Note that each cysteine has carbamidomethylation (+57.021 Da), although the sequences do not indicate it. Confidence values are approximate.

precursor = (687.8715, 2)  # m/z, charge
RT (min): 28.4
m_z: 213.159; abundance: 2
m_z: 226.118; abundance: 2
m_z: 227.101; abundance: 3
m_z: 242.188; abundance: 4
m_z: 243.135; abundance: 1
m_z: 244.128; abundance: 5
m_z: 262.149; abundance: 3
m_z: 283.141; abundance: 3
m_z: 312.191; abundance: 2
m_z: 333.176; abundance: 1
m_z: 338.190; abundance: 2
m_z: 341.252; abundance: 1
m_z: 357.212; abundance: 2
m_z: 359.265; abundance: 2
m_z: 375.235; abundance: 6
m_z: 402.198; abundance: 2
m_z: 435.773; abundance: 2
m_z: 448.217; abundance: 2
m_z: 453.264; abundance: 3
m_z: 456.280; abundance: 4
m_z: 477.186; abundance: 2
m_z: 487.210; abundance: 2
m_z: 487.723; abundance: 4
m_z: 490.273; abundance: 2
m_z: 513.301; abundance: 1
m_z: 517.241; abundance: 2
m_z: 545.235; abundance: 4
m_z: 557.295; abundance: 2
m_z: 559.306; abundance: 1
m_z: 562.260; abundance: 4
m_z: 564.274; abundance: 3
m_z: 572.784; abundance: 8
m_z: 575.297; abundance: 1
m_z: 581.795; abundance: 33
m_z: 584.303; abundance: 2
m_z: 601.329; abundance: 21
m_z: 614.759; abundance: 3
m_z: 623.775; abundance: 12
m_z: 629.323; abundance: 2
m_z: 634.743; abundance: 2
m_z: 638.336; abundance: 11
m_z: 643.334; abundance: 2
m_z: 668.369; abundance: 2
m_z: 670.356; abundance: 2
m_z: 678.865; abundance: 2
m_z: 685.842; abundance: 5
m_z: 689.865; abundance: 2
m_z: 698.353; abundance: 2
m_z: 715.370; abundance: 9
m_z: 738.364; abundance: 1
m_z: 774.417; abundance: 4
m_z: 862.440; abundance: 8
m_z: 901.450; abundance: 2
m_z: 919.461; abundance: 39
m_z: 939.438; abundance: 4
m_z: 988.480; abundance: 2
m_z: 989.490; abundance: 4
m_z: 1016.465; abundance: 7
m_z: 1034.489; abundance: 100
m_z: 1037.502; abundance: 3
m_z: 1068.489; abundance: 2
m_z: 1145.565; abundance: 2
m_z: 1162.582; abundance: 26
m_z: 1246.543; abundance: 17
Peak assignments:
1034.489	y9
919.461	y8
581.795	y10^2
1162.582	y10
601.329	y5
638.336	y11^2
715.370	y6
862.440	y7
572.784	y10-18^2
375.235	y3
244.128	internal KN(+0.98)
456.280	b4
774.417	b7
242.188	internal LK
227.101	internal PE
262.149	y2
357.212	internal LKN(+0.98)
584.303	y5-17
901.450	y8-18
678.865	precursor-18^2
448.217	internal KN(+0.98)GF
557.295	b10^2
213.159	b2
1145.565	y10-17
513.301	b5
243.135	internal EI
341.252	b3
Peptide candidates:
* VLKN(+0.98)GFNPEISR - high
Modifications: deamidation on N4
Calculated monoisotopic mass: 1373.7303 Da
Precursor mass error: -1.4 ppm
Bond coverage: 9 of 11

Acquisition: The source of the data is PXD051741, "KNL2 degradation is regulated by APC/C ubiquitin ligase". The sample was obtained from Arabidopsis thaliana. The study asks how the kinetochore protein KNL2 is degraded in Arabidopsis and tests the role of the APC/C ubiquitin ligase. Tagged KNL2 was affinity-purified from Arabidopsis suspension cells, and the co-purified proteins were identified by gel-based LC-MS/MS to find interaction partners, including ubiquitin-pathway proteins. GS-tagged KNL2 was affinity-purified on IgG magnetic beads from PSB-D cell extracts, separated by SDS-PAGE, and the gel lanes were sliced and digested in-gel with trypsin. Peptides were run on a C18 nanoLC coupled to a maXis plus UHR-QTOF with DDA and CID. Recorded for this sample: extract: IgG bead affinity purification, in-gel tryptic digest. Protease for the digest: trypsin. MS/MS acquired on maXis.